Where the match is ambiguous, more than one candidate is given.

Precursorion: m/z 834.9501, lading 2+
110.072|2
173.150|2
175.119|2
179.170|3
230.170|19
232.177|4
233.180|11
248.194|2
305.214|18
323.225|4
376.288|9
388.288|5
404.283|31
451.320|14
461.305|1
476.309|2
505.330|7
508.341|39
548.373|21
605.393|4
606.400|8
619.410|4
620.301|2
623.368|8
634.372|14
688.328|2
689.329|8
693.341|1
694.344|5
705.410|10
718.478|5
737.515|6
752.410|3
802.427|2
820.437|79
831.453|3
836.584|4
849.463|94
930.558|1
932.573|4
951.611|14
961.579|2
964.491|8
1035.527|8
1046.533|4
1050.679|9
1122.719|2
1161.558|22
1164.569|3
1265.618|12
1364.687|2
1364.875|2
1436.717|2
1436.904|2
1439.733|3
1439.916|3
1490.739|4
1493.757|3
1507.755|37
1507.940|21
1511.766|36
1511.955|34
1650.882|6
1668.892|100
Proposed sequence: (tmtpro)-VTEADPEDGK(tmtpro)
Conf.: confident
PTMs: a TMTpro tag on the N-terminus and a TMTpro tag on K10; Monoisotopic mass: 1667.8863 Da; Backbone bonds with an ion: 9 of 9; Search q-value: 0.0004; Residues whose order the peaks leave open: none
What each peak is:
mz,ion
1668.892,precursor
849.463,y5
820.437,b5
508.341,y2
404.283,b1
1161.558,b8
305.214,cleaved tag
634.372,b3
451.320,y1
1265.618,y9
705.410,b4
376.288,a1
623.368,y3
1035.527,y7
964.491,y6
505.330,b2
1046.533,b7
831.453,y5-H2O
1164.569,y8
752.410,y4
802.427,b5-H2O

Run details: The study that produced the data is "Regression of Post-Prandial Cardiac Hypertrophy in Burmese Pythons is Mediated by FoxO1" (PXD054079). The sample was sourced from Python bivittatus. Recorded for this sample: material: heart ventricle tissue; mixed: pooled feeding timepoints (TMT multiplex). Cleavage enzyme: trypsin. The instrument used was Q Exactive HF-X. Multiply charged fragments may be listed at their singly charged m/z, since the data were charge-deconvoluted.